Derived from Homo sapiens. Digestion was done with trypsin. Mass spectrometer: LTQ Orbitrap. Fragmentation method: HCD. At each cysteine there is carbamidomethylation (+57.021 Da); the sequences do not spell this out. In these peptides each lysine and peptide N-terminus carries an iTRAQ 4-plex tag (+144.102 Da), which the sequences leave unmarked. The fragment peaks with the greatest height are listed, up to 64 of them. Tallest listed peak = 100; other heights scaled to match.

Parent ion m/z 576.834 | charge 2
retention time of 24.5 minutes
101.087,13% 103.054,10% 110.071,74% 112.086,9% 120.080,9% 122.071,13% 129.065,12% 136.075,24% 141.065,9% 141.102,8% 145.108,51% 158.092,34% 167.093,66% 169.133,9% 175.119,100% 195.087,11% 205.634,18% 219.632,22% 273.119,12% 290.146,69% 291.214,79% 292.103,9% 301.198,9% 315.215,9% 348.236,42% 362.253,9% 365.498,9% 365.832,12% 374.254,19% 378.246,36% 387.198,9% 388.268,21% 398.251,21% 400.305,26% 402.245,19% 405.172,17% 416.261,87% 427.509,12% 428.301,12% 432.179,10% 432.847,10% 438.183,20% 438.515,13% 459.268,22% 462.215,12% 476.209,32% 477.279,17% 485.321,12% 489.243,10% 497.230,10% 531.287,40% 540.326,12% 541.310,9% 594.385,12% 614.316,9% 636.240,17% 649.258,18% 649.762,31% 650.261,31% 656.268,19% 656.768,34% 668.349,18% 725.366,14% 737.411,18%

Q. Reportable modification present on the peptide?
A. Yes. Mods: deamidation on N6.

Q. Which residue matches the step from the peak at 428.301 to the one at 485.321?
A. The match is glycine (G): gap 57.020, residue mass 57.021.

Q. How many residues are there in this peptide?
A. Length: 9 residues.

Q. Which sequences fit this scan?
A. LGLGHN[Deamidated]QIR - 0.99

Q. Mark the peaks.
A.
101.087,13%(?) 103.054,10%(?) 110.071,74%(imm H) 112.086,9%(imm R-NH3) 120.080,9%(?) 122.071,13%(?) 129.065,12%(?) 136.075,24%(?) 141.065,9%(?) 141.102,8%(?) 145.108,51%(cleaved tag) 158.092,34%(y1-NH3) 167.093,66%(?) 169.133,9%(?) 175.119,100%(y1) 195.087,11%(?) 205.634,18%(?) 219.632,22%(?) 273.119,12%(?) 290.146,69%(?) 291.214,79%(?) 292.103,9%(?) 301.198,9%(?) 315.215,9%(b2) 348.236,42%(?) 362.253,9%(?) 365.498,9%(?) 365.832,12%(?) 374.254,19%(?) 378.246,36%(?) 387.198,9%(?) 388.268,21%(?) 398.251,21%(y3-H2O) 400.305,26%(a3) 402.245,19%(?) 405.172,17%(?) 416.261,87%(y3) 427.509,12%(?) 428.301,12%(b3) 432.179,10%(?) 432.847,10%(?) 438.183,20%(?) 438.515,13%(?) 459.268,22%(?) 462.215,12%(?) 476.209,32%(?) 477.279,17%(?) 485.321,12%(b4) 489.243,10%(?) 497.230,10%(?) 531.287,40%(y4) 540.326,12%(?) 541.310,9%(?) 594.385,12%(?) 614.316,9%(?) 636.240,17%(?) 649.258,18%(?) 649.762,31%(?) 650.261,31%(?) 656.268,19%(?) 656.768,34%(?) 668.349,18%(y5) 725.366,14%(y6) 737.411,18%(b6)

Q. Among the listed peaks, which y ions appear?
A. y1, y3, y4, y5 and y6.